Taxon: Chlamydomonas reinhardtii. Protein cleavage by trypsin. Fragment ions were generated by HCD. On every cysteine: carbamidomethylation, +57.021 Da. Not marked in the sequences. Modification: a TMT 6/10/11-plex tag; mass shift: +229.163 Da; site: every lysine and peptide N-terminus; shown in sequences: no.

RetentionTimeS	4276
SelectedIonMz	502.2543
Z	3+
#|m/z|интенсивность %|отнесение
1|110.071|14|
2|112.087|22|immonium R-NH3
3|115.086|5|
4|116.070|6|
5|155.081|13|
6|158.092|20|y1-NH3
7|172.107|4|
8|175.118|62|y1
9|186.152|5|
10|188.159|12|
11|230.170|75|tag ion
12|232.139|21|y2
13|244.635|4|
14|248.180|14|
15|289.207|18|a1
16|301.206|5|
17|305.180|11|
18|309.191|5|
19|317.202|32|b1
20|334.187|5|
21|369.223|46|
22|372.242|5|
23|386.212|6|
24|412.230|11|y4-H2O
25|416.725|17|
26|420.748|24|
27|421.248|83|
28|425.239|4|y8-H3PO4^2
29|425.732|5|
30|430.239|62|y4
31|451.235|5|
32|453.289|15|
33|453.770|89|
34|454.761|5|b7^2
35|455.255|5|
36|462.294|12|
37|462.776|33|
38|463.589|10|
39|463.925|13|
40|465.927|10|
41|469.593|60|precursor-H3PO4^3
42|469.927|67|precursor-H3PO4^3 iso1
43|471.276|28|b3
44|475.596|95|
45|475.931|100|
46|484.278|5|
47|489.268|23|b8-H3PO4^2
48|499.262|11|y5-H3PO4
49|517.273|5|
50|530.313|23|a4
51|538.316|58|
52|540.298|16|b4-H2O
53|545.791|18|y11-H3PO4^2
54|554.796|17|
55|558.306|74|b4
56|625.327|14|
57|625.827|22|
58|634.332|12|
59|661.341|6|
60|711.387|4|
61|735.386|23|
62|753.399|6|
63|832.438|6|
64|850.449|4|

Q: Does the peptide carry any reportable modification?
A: Yes. To be listed: phosphorylation on S8.

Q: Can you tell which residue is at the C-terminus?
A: Arginine, written R.

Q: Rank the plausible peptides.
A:
- SPGSPPRS(+79.97)PTGR: very likely, 95%
- SPGS(+79.97)PPRSPTGR: long shot, 5%
The site of the modification is ambiguous.

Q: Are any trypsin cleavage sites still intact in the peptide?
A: Number missed: 1, directly after R7.